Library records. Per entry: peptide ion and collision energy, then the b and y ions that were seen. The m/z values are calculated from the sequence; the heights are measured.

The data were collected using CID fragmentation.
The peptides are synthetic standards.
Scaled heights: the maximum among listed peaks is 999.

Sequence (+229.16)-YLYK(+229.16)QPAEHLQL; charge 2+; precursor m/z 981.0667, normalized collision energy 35
- 393.234=40 b1
- 506.318=50 b2
- 510.303=50 y4
- 639.346=20 y5
- 661.897=60 b7²⁺
- 669.381=50 b3
- 726.419=300 b8²⁺
- 784.954=30 y11²⁺
- 794.948=999 b9²⁺
- 807.436=160 y7
- 851.490=789 b10²⁺
- 915.519=619 b11²⁺
- 935.495=10 y8
- 1026.639=120 b4
- 1154.697=310 b5
- 1292.752=50 y9
- 1322.787=70 b7
- 1451.830=180 b8
- 1455.816=50 y10
- 1568.900=30 y11
- 1588.889=10 b9

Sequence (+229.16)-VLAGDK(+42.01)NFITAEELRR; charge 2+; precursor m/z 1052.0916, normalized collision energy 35
- 329.239=110 b1
- 442.323=170 b2
- 444.304=40 y3
- 513.360=150 b3
- 558.816=20 b8²⁺
- 570.381=70 b4
- 573.347=60 y4
- 615.358=10 b9²⁺
- 624.838=10 y10²⁺
- 665.882=20 b10²⁺
- 685.408=999 b5
- 701.401=90 b11²⁺
- 702.389=70 y5
- 709.891=180 y11²⁺
- 767.405=30 y12²⁺
- 773.426=20 y6
- 795.915=10 y13²⁺
- 830.443=20 b13²⁺
- 831.434=60 y14²⁺
- 855.514=70 b6
- 874.474=50 y7
- 886.985=40 b14²⁺
- 887.976=70 y15²⁺
- 965.036=140 b15²⁺
- 969.557=110 b7
- 987.558=70 y8
- 1116.625=110 b8
- 1134.627=40 y9
- 1229.709=110 b9
- 1248.670=30 y10
- 1330.757=40 b10
- 1401.794=170 b11
- 1418.775=440 y11
- 1530.837=100 b12
- 1533.802=10 y12
- 1590.823=20 y13
- 1659.879=60 b13
- 1661.861=50 y14
- 1772.963=30 b14
- 1774.945=30 y15
- 1929.064=140 b15

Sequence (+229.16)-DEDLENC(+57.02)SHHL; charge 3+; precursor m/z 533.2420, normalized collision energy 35
- 247.130=20 y4²⁺
- 269.161=70 y2
- 327.145=80 y5²⁺
- 345.197=30 b1
- 384.166=130 y6²⁺
- 406.220=50 y3
- 448.688=60 y7²⁺
- 474.240=110 b2
- 493.252=310 y4
- 505.230=509 y8²⁺
- 562.743=300 y9²⁺
- 589.267=639 b3
- 627.264=90 y10²⁺
- 653.282=200 y5
- 665.283=999 b9²⁺
- 702.351=370 b4
- 733.812=400 b10²⁺
- 767.325=250 y6
- 831.393=210 b5
- 896.368=40 y7
- 945.436=30 b6

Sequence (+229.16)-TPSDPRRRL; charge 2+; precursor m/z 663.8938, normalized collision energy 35
- 288.203=10 y2
- 331.218=20 b1
- 444.304=10 y3
- 498.789=20 y8²⁺
- 520.296=10 b7²⁺
- 598.346=999 b8²⁺
- 600.405=20 y4
- 630.330=689 b4
- 697.458=410 y5
- 883.484=10 b6
- 1039.585=10 b7

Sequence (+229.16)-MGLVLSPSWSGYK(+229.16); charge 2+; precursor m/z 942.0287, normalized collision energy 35
- 361.211=110 b1
- 376.276=310 y1
- 418.232=220 b2
- 527.282=40 y7²⁺
- 531.316=619 b3
- 539.339=70 y2
- 570.798=20 y8²⁺
- 596.361=180 y3
- 627.340=40 y9²⁺
- 630.385=719 b4
- 676.874=30 y10²⁺
- 683.393=230 y4
- 733.416=20 y11²⁺
- 743.469=639 b5
- 761.927=30 y12²⁺
- 830.501=709 b6
- 869.472=160 y5
- 927.553=40 b7
- 956.504=110 y6
- 1014.586=60 b8
- 1053.557=999 y7
- 1140.589=589 y8
- 1200.665=50 b9
- 1253.673=480 y9
- 1287.697=70 b10
- 1344.718=30 b11
- 1352.741=200 y10
- 1465.825=30 y11
- 1507.782=100 b12
- 1522.847=120 y12

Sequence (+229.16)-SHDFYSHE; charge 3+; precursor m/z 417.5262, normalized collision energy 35
- 148.060=110 y1
- 227.634=360 b2²⁺
- 268.111=20 y4²⁺
- 285.119=999 y2
- 317.202=60 b1
- 341.645=110 y5²⁺
- 358.682=320 b4²⁺
- 372.151=190 y3
- 399.159=160 y6²⁺
- 440.214=80 b5²⁺
- 454.261=320 b2
- 483.730=90 b6²⁺
- 535.215=579 y4
- 552.259=250 b7²⁺
- 569.288=170 b3
- 682.283=280 y5
- 716.357=40 b4
- 797.310=150 y6
- 879.420=40 b5
- 966.452=70 b6

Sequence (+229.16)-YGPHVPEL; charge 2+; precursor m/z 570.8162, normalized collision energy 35
- 261.145=10 y2
- 342.687=70 b4²⁺
- 358.197=659 y3
- 392.221=80 b5²⁺
- 440.748=20 b6²⁺
- 457.266=50 y4
- 505.269=160 b7²⁺
- 547.308=10 b3
- 684.367=90 b4
- 783.435=999 b5

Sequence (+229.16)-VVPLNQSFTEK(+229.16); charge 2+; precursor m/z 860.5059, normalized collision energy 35
- 329.239=330 b1
- 376.276=100 y1
- 428.307=490 b2
- 505.318=60 y2
- 525.360=20 b3
- 606.366=100 y3
- 638.444=70 b4
- 646.856=60 y9²⁺
- 696.390=90 y10²⁺
- 752.487=50 b5
- 753.434=120 y4
- 840.466=150 y5
- 880.545=40 b6
- 967.577=30 b7
- 968.525=70 y6
- 1082.568=100 y7
- 1114.646=30 b8
- 1195.652=30 y8
- 1215.693=30 b9
- 1292.705=999 y9
- 1344.736=70 b10
- 1391.773=180 y10

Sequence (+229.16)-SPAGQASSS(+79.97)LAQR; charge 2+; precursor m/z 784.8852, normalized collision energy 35
- 303.178=160 y2
- 317.202=739 b1
- 374.215=440 y3
- 414.255=60 b2
- 414.684=40 y7²⁺
- 450.203=40 y8²⁺
- 485.292=250 b3
- 487.299=999 y4
- 514.232=70 y9²⁺
- 542.314=150 b4
- 578.261=60 y11²⁺
- 626.788=110 y12²⁺
- 654.297=130 y5
- 670.372=460 b5
- 741.329=829 y6
- 828.361=480 y7
- 899.398=170 y8
- 915.473=130 b8
- 1027.457=30 y9
- 1082.472=10 b9
- 1084.478=150 y10
- 1155.515=440 y11
- 1195.556=30 b10
- 1252.568=579 y12
- 1266.593=260 b11
- 1394.651=340 b12

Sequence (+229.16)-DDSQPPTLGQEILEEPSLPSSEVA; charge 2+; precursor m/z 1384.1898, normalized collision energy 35
- 460.224=30 b2
- 547.256=20 b3
- 589.283=480 y6
- 675.315=380 b4
- 702.367=40 y7
- 772.367=10 b5
- 886.452=999 y9
- 970.468=60 b7
- 1015.494=390 y10
- 1083.552=250 b8
- 1140.573=40 b9
- 1144.537=180 y11
- 1257.621=220 y12
- 1268.632=40 b10
- 1370.705=20 y13
- 1397.675=40 b11
- 1499.748=40 y14
- 1510.759=240 b12
- 1623.843=230 b13
- 1627.806=10 y15
- 1684.828=160 y16
- 1752.885=519 b14
- 1797.912=20 y17
- 1881.928=949 b15

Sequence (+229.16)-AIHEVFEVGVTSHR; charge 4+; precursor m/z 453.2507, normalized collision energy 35
- 156.593=30 y2²⁺
- 175.119=40 y1
- 200.109=20 y3²⁺
- 219.454=20 y6³⁺
- 250.632=240 y4²⁺
- 276.179=140 b3²⁺
- 300.167=80 y5²⁺
- 301.207=20 b1
- 312.178=90 y2
- 328.677=110 y6²⁺
- 340.700=260 b4²⁺
- 344.514=20 y9³⁺
- 377.537=10 y10³⁺
- 378.212=100 y7²⁺
- 390.234=250 b5²⁺
- 399.210=300 y3
- 414.291=100 b2
- 442.733=80 y8²⁺
- 463.768=130 b6²⁺
- 500.258=799 y4
- 503.932=100 y13³⁺
- 516.267=180 y9²⁺
- 528.290=639 b7²⁺
- 545.961=40 b13³⁺
- 551.350=130 b3
- 565.801=100 y10²⁺
- 577.824=180 b8²⁺
- 599.326=70 y5
- 606.335=999 b9²⁺
- 630.323=80 y11²⁺
- 655.869=50 b10²⁺
- 656.347=240 y6
- 680.393=20 b4
- 706.393=20 b11²⁺
- 755.416=10 y7
- 779.461=40 b5

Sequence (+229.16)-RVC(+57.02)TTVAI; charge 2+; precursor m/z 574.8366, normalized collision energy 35
- 203.139=30 y2
- 373.713=10 b4²⁺
- 386.271=20 b1
- 424.237=150 b5²⁺
- 473.771=579 b6²⁺
- 485.340=20 b2
- 509.289=999 b7²⁺
- 746.418=10 b4
- 847.466=60 b5
- 946.534=110 b6
- 1017.571=50 b7